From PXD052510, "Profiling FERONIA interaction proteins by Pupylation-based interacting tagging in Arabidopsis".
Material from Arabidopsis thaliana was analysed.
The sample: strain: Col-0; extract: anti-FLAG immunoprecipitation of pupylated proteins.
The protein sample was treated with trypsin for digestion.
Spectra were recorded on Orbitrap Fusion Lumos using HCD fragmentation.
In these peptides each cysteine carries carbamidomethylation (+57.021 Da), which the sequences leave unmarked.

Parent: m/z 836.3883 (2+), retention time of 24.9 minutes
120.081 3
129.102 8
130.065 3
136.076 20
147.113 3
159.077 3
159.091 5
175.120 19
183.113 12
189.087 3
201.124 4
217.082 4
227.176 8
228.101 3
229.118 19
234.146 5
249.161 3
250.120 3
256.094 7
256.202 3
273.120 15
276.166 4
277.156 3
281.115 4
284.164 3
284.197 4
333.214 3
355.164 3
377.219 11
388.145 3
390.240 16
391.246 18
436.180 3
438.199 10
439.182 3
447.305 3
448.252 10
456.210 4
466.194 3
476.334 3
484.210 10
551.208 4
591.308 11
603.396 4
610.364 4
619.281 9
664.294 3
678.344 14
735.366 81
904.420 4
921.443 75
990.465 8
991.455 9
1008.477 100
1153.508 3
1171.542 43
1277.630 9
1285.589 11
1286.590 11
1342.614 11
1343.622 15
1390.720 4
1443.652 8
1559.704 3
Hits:
  LDTGNYSWGSE[+14.0157]ATTR [high, 90%]
Monoisotopic mass: 1670.7536 Da
Precursor error: +5.0 ppm
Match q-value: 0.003
Source protein: Small ribosomal subunit protein eS8z (RPS8A, Q93VG5)
Protein positions: 61-75
Observed mass: 1670.762 Da
Stretches of unproven order: L1-D2
Fragment assignments:
y9 1008.477
y7 735.366
y8 921.443
y10 1171.542
immonium Y 136.076
b2 229.118
y1 175.120
int(TGN) 273.120
y12 M+1 1343.622
y6 678.344
y5 591.308
y11 M+1 1286.590
y3 377.219
y11 1285.589
y12 1342.614
b5-NH3 484.210
y4 448.252
y9-NH3 991.455
y9-H2O 990.465
y13 1443.652
immonium W 159.091
a2 201.124
y8-NH3 904.420
y2 276.166
int(DT) 217.082
int(TG) 159.077
b6 664.294
int(DT-CO) 189.087
int(DTGN) 388.145